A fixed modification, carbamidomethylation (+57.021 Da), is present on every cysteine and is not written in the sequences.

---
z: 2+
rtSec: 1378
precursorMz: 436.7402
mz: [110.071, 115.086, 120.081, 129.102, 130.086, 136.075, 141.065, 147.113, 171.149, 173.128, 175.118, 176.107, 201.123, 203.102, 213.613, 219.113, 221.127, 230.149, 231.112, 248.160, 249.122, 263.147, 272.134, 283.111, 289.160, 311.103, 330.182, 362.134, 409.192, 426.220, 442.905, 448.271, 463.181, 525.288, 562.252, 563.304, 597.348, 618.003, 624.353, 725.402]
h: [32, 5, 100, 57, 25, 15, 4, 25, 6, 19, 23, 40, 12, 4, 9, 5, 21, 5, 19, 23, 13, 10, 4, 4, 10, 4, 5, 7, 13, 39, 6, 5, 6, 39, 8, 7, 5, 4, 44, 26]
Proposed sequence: FTVVHNR 0.99
Formula: C39H61N13O10
Protein: Nitroreductase domain-containing protein (HMPREF9195_02093, A0AA87NQE8)
Neutral mass: 871.466 Da
Order taken from the database: none
Identified fragments:
| m/z | ion |
|---|---|
| 120.081 | imm(F) |
| 624.353 | y5 |
| 525.288 | y4 |
| 426.220 | y3 |
| 110.071 | imm(H) |
| 725.402 | y6 |
| 175.118 | y1 |
| 221.127 | a2 |
| 231.112 | b2-18 |
| 173.128 | TV-28 internal |
| 249.122 | b2 |
| 409.192 | y3-17 |
| 201.123 | TV internal |
| 263.147 | y4^2 |
| 289.160 | y2 |
| 330.182 | b3-18 |
| 272.134 | y2-17 |

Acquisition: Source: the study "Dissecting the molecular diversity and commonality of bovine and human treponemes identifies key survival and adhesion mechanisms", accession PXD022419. Digestion was done with trypsin. The measurements were made on Q Exactive.